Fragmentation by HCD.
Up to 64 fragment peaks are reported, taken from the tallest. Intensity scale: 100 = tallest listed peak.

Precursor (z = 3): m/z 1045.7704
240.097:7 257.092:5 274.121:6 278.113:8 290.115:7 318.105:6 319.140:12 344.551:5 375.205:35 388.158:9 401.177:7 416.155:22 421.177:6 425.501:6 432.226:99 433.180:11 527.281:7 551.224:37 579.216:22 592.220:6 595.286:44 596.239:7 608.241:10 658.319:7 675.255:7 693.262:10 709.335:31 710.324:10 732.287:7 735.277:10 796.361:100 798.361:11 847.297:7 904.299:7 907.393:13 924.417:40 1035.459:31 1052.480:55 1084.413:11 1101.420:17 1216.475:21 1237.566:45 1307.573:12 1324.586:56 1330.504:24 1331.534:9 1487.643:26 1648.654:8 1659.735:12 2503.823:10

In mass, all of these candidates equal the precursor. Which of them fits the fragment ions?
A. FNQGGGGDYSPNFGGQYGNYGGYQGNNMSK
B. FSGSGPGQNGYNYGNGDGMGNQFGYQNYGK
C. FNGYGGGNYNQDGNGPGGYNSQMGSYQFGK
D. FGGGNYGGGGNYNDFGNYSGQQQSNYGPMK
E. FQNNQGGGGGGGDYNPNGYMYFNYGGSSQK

Selected: D, FGGGNYGGGGNYNDFGNYSGQQQSNYGPMK. b and y ions matched to peaks: 0 for A, 0 for B, 2 for C, 16 for D and 0 for E.

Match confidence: 0.99
Fragment annotation:
375.205	y3+
432.226	y4+
595.286	y5+
709.335	y6+
796.361	y7+
924.417	y8+
1052.480	y9+
1237.566	y11+
1324.586	y12+
1487.643	y13+
319.140	b4+
433.180	b5+
596.239	b6+
1101.420	b12+
1330.504	b14+
1648.654	b17+
907.393	y8-NH3+
1035.459	y9-NH3+
1307.573	y12-NH3+
416.155	b5-NH3+
579.216	b6-NH3+
693.262	b8-NH3+
1084.413	b12-NH3+
278.113	int NY
401.177	int SGQQ